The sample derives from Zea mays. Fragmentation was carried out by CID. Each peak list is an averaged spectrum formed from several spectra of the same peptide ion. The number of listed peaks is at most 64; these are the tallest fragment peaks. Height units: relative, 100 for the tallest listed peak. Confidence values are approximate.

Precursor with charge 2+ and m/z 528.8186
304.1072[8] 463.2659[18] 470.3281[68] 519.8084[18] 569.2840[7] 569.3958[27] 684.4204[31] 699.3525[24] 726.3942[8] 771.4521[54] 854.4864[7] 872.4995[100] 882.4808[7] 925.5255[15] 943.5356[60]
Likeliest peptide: IATSDVPLLK - 99%
Modified residues: none
Elemental formula: C48H85N11O15
Order not fixed by the main ion series: P7-K10
Peak annotations:
470.3281,y4+
569.3958,y5+
684.4204,y6+
771.4521,y7+
872.4995,y8+
943.5356,y9+
854.4864,y8-H2O+
925.5255,y9-H2O+
463.2659,y9-H2O++
569.2840,b6-H2O+
519.8084,precursor-H2O++
304.1072,internal TSD